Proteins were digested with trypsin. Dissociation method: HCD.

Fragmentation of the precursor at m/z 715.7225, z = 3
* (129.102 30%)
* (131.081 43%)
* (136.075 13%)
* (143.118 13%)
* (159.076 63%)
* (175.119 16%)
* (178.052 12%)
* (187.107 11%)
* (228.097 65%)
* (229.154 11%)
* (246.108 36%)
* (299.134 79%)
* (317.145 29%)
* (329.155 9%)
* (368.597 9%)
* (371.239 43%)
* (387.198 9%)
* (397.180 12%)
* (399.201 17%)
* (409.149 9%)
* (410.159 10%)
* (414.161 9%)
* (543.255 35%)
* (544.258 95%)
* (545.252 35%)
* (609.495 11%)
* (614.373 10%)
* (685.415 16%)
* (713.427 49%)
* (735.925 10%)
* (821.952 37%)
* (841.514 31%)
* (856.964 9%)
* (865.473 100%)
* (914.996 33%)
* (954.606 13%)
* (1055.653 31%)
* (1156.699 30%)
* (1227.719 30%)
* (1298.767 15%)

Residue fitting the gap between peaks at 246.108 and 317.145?
The spacing of 71.037 matches alanine (A), whose residue mass is 71.037.

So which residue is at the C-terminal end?
R, arginine.

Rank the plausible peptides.
1. SASAVSGDTAAATTLKGTAIPVR	0.99

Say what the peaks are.
131.081 is a2+ | 159.076 is b2+ | 175.119 is y1+ | 187.107 is internal-VS | 228.097 is b3-H2O+ | 246.108 is b3+ | 299.134 is b4-H2O+ | 317.145 is b4+ | 371.239 is y3+ | 614.373 is y12++ | 685.415 is y14++ | 713.427 is y7+ | 735.925 is y15++ | 821.952 is y17++ | 841.514 is y8+ | 856.964 is y18-NH3++ | 865.473 is y18++ | 914.996 is y19++ | 954.606 is y9+ | 1055.653 is y10+ | 1156.699 is y11+ | 1227.719 is y12+ | 1298.767 is y13+

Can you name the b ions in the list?
b2, b3 and b4.

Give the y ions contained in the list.
y1, y3, y7, y8, y9, y10, y11, y12, y13, y14, y15, y17, y18 and y19.

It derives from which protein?
Testicular spindle-associated protein SHCBP1L (SHCBP1L, Q9BZQ2), residues 26 to 48.

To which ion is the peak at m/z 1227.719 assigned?
The ion at m/z 1227.719 is y12+, corresponding to the last 12 residues (ATTLKGTAIPVR), charge 1+.